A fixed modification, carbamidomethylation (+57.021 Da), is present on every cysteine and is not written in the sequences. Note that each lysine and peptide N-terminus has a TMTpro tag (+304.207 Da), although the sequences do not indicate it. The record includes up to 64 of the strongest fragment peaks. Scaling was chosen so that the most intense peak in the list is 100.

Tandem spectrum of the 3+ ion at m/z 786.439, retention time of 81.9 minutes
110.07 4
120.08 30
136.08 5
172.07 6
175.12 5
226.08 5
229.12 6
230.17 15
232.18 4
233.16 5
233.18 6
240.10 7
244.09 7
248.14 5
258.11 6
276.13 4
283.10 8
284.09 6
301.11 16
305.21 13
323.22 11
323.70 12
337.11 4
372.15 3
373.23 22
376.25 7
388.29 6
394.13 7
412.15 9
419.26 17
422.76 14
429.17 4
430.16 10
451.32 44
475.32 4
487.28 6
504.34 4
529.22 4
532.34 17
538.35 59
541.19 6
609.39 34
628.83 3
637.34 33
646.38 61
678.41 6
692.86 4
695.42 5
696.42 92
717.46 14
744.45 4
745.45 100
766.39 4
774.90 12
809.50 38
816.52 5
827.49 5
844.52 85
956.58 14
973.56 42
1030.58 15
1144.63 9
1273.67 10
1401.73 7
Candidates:
1) NINVVEGNEQFISASK, probability 0.99
Modified residues: only the fixed ones; Calculated mass: 2356.2884 Da; Matched intensity: 78%; From protein: Serine protease 1 (PRSS1, P00760); Location: 77-92; Organism: Bos taurus; Peptide ends: one end was not made by the enzyme; Residues whose order the peaks leave open: none
Peak assignments:
m/z 120.08: immonium F
m/z 172.07: int GN
m/z 226.08: int NE-H2O
m/z 229.12: int VE
m/z 240.10: int EQ-H2O
m/z 244.09: int NE
m/z 248.14: int QF-CO
m/z 258.11: int EQ
m/z 276.13: int QF
m/z 283.10: int EGN-H2O
m/z 301.11: int EGN
m/z 305.21: whole tag
m/z 372.15: int NEQ
m/z 419.26: b1+
m/z 429.17: int GNEQ
m/z 430.16: int EGNE
m/z 451.32: y1+
m/z 504.34: a2+
m/z 532.34: b2+
m/z 538.35: y2+
m/z 609.39: y3+
m/z 646.38: b3+
m/z 678.41: y4-H2O+
m/z 696.42: y4+
m/z 717.46: a4+
m/z 745.45: b4+
m/z 809.50: y5+
m/z 816.52: a5+
m/z 827.49: b5-NH3+
m/z 844.52: b5+
m/z 956.58: y6+
m/z 973.56: b6+
m/z 1030.58: b7+
m/z 1144.63: b8+
m/z 1273.67: b9+
m/z 1401.73: b10+

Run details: The sample was sourced from Homo sapiens. Peptides were generated by digestion with trypsin. For these measurements the instrument was Orbitrap Exploris 480 and fragmentation was done by HCD.